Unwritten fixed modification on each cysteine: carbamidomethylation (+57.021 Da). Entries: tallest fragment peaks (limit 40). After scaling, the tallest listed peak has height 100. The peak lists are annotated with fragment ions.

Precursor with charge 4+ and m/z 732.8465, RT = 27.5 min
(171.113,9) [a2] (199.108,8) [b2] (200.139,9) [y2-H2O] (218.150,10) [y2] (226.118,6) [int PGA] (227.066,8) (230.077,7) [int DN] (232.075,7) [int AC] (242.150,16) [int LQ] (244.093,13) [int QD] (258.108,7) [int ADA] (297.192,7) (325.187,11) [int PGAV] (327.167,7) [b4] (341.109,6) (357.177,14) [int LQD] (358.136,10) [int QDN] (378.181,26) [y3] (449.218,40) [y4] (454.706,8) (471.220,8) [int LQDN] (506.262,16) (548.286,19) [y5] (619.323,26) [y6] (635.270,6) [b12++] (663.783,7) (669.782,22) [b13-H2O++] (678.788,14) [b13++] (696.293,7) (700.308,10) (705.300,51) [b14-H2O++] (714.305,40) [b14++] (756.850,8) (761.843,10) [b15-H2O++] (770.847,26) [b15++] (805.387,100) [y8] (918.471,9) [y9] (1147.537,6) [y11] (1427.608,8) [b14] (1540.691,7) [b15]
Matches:
- TPGAVN[Deamidated]ACHLSCSALLQDNIADAVACAK	0.80
- none of these	0.20

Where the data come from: The biological material was derived from Homo sapiens. The sample: material: sputum. The peptides come from proteins digested with trypsin. The instrument was Q Exactive HF.